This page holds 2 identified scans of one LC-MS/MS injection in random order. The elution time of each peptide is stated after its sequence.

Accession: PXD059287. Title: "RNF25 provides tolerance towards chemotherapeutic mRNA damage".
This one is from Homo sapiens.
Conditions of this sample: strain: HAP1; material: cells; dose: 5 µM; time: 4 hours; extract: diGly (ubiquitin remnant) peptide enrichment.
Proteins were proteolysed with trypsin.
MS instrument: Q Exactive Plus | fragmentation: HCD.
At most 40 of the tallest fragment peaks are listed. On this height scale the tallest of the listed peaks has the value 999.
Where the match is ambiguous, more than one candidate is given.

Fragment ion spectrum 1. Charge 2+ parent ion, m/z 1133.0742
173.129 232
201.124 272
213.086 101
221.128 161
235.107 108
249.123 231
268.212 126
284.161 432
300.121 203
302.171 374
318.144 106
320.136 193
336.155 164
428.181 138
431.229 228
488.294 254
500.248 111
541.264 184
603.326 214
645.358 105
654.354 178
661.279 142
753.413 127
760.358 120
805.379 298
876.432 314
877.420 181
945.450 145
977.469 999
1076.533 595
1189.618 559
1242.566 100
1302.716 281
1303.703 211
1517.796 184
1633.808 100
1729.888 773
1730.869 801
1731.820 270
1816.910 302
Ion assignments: 268.212: y2 +IK[Label:13C(6)15N(2)], 488.294: y4 +GY, 603.326: y5 +D, 805.379: y7 +SD, 876.432: y8 +A, 977.469: y9 +T, 1302.716: y12 +LLV, 1517.796: y14 +SQ, 1729.888: y16 +PD, 1816.910: y17 +S, 201.124: b2 +SL, 302.171: b3 +T, 1076.533: b10, 1189.618: b11 +L, 284.161: b3-18, 431.229: b4-18, 173.129: a2, 213.086: PD internal, 221.128: TF-28 internal, 235.107: FS internal, 249.123: TF internal, 300.121: SPD internal, 318.144: TFS-18 internal, 336.155: TFS internal, 428.181: PDSQ internal, 541.264: PDSQL internal
Proposed peptides: {"SLTFSPDSQLLVTASDDGYIK[Label:13C(6)15N(2)]": "99%"}
Recorded at 72.8 min

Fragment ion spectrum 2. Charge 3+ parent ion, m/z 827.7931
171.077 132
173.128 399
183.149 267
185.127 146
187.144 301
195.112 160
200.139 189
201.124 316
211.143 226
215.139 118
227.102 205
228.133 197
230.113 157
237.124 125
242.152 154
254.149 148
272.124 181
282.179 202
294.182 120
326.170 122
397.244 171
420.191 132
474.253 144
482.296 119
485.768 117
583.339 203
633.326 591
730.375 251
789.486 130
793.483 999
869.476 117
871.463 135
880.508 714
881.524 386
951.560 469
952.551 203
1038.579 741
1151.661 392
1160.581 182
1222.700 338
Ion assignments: 185.127: y1 +R[Label:13C(6)15N(4)], 282.179: y2 +P, 482.296: y4 +SL, 583.339: y5 +T, 793.483: y7 +PL, 397.244: y7^2, 880.508: y8 +S, 951.560: y9 +A, 1038.579: y10 +S, 1151.661: y11 +L, 1222.700: y12 +A, 869.476: b8, 1160.581: b10 +YQ, 171.077: b2-18, 272.124: b3-18, 173.128: LS-28 internal, 183.149: PL-28 internal, 187.144: LT-28 internal, 200.139: QV-28 internal, 201.124: LS internal, 211.143: PL internal, 215.139: LT internal, 228.133: QV internal, 242.152: LQ internal
Proposed peptides: {"TSTPLLQQYQVALSASPLTSLPR[Label:13C(6)15N(4)]": "99%"}
Recorded at 79.5 min